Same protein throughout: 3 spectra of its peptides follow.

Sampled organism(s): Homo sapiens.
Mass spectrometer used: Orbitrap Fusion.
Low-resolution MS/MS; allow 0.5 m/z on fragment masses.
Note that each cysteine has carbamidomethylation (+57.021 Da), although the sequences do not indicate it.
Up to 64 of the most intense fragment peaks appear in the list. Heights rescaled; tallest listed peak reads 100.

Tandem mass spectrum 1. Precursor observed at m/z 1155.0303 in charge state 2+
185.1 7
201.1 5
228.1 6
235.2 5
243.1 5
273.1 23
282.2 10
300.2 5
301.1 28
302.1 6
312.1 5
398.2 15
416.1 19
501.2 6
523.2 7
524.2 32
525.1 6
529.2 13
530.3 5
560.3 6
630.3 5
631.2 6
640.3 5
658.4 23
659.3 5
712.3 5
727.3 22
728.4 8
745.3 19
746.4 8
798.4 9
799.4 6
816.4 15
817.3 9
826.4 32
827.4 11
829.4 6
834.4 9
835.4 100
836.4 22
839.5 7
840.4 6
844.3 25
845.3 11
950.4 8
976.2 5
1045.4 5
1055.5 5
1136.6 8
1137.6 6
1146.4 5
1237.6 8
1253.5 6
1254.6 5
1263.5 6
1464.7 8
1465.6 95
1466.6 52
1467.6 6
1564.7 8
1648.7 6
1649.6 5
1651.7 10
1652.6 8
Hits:
- HYDLESVPMTWDPVDQNPR(+10) [near certain]
Interpreted peaks:
| m/z | ion |
|---|---|
| 185.1 | y1 |
| 273.1 | a2 |
| 282.2 | y2 |
| 301.1 | b2 |
| 398.2 | b3-H2O |
| 416.1 | b3 |
| 501.2 | a4 |
| 524.2 | y4 |
| 525.1 | y4 isotope |
| 529.2 | b4 |
| 530.3 | b4 isotope |
| 630.3 | a5 |
| 640.3 | b5-H2O |
| 658.4 | b5 |
| 659.3 | b5 isotope |
| 727.3 | b6-H2O |
| 728.4 | b6-H2O isotope |
| 745.3 | b6 |
| 746.4 | b6 isotope |
| 816.4 | a7 |
| 826.4 | b7-H2O or y14++ |
| 835.4 | y7 |
| 836.4 | y7 isotope |
| 844.3 | b7 |
| 845.3 | b7 isotope |
| 950.4 | y8 |
| 1136.6 | y9 |
| 1137.6 | y9 isotope |
| 1237.6 | y10 |
| 1465.6 | y12 |
| 1466.6 | y12 isotope |
| 1564.7 | y13 |
| 1651.7 | y14 |
| 1652.6 | y14 isotope |

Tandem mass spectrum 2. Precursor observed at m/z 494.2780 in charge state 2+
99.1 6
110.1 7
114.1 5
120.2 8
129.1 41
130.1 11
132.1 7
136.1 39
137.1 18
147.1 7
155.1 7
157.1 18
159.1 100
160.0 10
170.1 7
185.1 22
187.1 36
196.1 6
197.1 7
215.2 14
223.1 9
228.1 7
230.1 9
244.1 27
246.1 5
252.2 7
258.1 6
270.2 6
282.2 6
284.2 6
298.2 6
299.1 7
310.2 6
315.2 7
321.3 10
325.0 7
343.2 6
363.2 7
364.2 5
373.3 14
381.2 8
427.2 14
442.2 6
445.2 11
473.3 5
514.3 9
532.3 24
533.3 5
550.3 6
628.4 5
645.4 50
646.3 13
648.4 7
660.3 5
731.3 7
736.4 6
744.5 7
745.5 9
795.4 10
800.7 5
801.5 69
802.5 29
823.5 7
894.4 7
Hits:
- SVGVISPYR(+10) [near certain]
Interpreted peaks:
| m/z | ion |
|---|---|
| 136.1 | Y immonium |
| 159.1 | a2 |
| 185.1 | y1 |
| 187.1 | b2 |
| 244.1 | b3 |
| 315.2 | a4 |
| 343.2 | b4 |
| 427.2 | y3-H2O |
| 445.2 | y3 |
| 514.3 | y4-H2O |
| 532.3 | y4 |
| 533.3 | y4 isotope |
| 628.4 | y5-NH3 |
| 645.4 | y5 |
| 646.3 | y5 isotope |
| 744.5 | y6 |
| 801.5 | y7 |
| 802.5 | y7 isotope |

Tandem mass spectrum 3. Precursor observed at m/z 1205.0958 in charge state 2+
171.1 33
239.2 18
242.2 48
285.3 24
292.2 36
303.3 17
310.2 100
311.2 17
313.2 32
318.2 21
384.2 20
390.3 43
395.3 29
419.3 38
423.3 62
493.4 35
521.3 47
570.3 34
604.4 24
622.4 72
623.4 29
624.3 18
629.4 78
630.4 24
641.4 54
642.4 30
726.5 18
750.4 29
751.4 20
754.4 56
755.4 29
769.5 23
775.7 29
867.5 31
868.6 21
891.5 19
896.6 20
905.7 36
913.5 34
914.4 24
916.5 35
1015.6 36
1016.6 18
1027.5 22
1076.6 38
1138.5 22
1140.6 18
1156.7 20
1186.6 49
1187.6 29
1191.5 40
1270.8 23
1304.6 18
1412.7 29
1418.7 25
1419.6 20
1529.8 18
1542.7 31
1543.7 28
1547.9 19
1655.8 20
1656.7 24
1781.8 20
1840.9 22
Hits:
- GDHLFALLSSETHQEDPITYK(+8) [near certain]
Interpreted peaks:
| m/z | ion |
|---|---|
| 292.2 | b3-H2O |
| 310.2 | b3 |
| 318.2 | y2 |
| 395.3 | a4 |
| 419.3 | y3 |
| 423.3 | b4 |
| 521.3 | b10++ |
| 570.3 | b5 |
| 629.4 | y5 |
| 630.4 | y5 isotope |
| 641.4 | b6 |
| 642.4 | b6 isotope |
| 726.5 | a7 or y6-H2O |
| 754.4 | b7 |
| 755.4 | b7 isotope |
| 867.5 | b8 |
| 868.6 | b8 isotope |
| 1138.5 | y9 |
| 1542.7 | y13 |
| 1543.7 | y13 isotope |
| 1655.8 | y14 |
| 1656.7 | y14 isotope |

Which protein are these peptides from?
Helicase MOV-10 (MOV10, Q9HCE1).

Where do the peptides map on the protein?
HYDLESVPMTWDPVDQNPR (357-375), GDHLFALLSSETHQEDPITYK (394-414), SVGVISPYR (826-834).

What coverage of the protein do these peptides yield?
49 of 1003 residues; coverage 5%.